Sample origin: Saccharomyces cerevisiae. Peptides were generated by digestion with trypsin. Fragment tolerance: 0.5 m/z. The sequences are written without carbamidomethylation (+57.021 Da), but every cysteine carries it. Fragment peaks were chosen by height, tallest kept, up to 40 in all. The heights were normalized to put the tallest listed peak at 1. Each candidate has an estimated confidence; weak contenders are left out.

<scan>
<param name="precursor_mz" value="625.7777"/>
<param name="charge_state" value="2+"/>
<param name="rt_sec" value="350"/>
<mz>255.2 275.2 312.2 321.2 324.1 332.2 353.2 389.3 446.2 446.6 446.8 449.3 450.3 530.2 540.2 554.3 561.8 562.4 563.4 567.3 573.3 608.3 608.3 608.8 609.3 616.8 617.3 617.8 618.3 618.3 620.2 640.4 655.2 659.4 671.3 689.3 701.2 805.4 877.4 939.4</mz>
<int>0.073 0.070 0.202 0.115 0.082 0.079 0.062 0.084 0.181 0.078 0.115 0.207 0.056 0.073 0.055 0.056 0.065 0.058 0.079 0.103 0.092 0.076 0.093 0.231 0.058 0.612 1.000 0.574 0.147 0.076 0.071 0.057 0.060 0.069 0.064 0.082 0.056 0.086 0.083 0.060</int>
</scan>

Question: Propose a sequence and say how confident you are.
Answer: QDDSENIHHR
Confidence: 99%

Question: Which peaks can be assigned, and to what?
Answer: 616.8 precursor-H2O++ | 449.3 y3 | 312.2 y2 | 446.2 b4 | 446.8 y7++ | 805.4 y6 | 689.3 b6 | 659.4 y5-NH3 | 561.8 y9++ | 671.3 b6-H2O | 939.4 b8 | 562.4 y4 | 450.3 y3 iso1

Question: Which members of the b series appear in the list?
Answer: b4, b6 and b8.